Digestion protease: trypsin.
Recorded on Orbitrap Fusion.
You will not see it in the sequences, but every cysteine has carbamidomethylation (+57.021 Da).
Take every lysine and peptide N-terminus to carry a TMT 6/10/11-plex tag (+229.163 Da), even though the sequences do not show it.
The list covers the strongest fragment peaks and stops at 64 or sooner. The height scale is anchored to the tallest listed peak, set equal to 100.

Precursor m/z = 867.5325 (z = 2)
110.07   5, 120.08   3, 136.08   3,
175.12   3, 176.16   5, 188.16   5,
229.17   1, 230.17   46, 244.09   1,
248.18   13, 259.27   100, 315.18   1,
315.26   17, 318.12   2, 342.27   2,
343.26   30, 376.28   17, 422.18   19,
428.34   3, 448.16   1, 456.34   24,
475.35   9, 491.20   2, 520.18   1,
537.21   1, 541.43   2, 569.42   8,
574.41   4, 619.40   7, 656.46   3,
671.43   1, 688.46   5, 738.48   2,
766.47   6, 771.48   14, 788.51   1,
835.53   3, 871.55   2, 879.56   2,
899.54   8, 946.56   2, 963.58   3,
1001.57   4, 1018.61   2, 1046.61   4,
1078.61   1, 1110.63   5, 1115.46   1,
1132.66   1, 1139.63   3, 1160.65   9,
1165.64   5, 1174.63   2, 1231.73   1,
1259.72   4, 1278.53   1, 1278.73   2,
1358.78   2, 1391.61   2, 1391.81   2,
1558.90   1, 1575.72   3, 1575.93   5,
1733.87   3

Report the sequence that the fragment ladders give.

Precursor m/z = 867.5325, charge = 2+, neutral mass = 1733.050 Da.

Beginning at water plus a proton (19.018), read the y ions from the C-terminus:
y1 376.28: +357.26 = K(+229.16)
y2 475.35: +99.07 = V
y3 574.41: +99.06 = V
y4 688.46: +114.05 = N
y5 835.53: +147.07 = F
y6 963.58: +128.05 = Q
y7 1078.61: +115.03 = D
y8 1165.64: +87.03 = S
y9 1278.73: +113.09 = L/I
y10 1391.81: +113.08 = L/I
Gap between the last y ion and the whole peptide (MH+): 342.25 = L/I with the terminal +229.16

b series, N-terminal end first, starting from the mass of a proton (1.007):
b1 343.26: +342.25 = L/I with the terminal +229.16
b2 456.34: +113.08 = L/I
b3 569.42: +113.08 = L/I
b4 656.46: +87.04 = S
b5 771.48: +115.02 = D
b6 899.54: +128.06 = Q
b7 1046.61: +147.07 = F
b8 1160.65: +114.04 = N
b9 1259.72: +99.07 = V
b10 1358.78: +99.06 = V
The whole peptide (MH+ - H2O) lies 357.27 above the last b ion, matching K(+229.16)

This spectrum was matched to LLLSDQFNVVK, which has a computed mass of 1733.049 Da. Telling L from I takes more than these masses.

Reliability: confident
Annotated peaks: 120.08 -> imm F, 230.17 -> intact tag, 244.09 -> int(DQ), 315.26 -> a(1), 343.26 -> b(1), 376.28 -> y(1), 428.34 -> a(2), 456.34 -> b(2), 475.35 -> y(2), 541.43 -> a(3), 569.42 -> b(3), 574.41 -> y(3), 656.46 -> b(4), 671.43 -> y(4)-NH3, 688.46 -> y(4), 771.48 -> b(5), 835.53 -> y(5), 871.55 -> a(6), 899.54 -> b(6), 946.56 -> y(6)-NH3, 963.58 -> y(6), 1018.61 -> a(7), 1046.61 -> b(7), 1078.61 -> y(7), 1132.66 -> a(8), 1160.65 -> b(8), 1165.64 -> y(8), 1231.73 -> a(9), 1259.72 -> b(9), 1278.73 -> y(9), 1358.78 -> b(10), 1391.81 -> y(10)